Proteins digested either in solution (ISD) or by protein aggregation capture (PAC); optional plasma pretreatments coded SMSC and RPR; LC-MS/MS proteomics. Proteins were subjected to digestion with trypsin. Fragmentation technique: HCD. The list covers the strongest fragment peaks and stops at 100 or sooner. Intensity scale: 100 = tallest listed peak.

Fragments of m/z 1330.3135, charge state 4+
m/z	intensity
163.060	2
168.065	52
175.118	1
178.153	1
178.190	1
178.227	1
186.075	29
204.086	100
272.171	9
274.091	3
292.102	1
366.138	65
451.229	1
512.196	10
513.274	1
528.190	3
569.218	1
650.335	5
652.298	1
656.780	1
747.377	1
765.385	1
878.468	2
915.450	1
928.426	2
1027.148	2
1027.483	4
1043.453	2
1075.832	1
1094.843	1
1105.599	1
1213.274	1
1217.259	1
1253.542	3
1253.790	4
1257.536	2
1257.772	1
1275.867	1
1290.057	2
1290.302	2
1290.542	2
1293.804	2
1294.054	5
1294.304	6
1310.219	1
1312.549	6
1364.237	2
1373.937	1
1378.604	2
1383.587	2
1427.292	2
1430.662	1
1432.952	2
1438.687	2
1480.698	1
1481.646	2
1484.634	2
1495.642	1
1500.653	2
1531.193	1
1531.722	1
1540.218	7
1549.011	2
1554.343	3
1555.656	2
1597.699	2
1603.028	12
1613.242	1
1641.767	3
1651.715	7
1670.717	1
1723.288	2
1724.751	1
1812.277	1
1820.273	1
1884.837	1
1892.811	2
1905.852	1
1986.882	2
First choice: AEIHGGSLINLTWTAPGDDYDHGTAHK, glycosylated (about 2442 Da of glycan, composition uncertain) (prob. 90%)
Observed mass: 5317.225 Da
Marked peaks: 168.07 HexNAc-2H2O, 186.08 HexNAc-H2O, 204.09 HexNAc, 366.14 HexHexNAc, 451.23 b(4), 512.20 HexHexNAcFuc, 513.27 y(5), 528.19 Hex2HexNAc, 650.34 y(6), 652.30 b(7), 656.78 y(12)^2, 747.38 b(14)^2, 765.39 b(8), 878.47 b(9), 928.43 y(8), 1027.15 Y1^3, 1027.48 Y1^3 13C, 1043.45 y(9), 1075.83 Y1+Fuc^3, 1094.84 Y2^3, 1105.60 b(11), 1312.55 y(12), 1383.59 y(13), 1438.69 Y0^2, 1484.63 y(14), 1540.22 Y1^2, 1613.24 Y1+Fuc^2, 1641.77 Y2^2, 1670.72 y(15), 1884.84 y(17)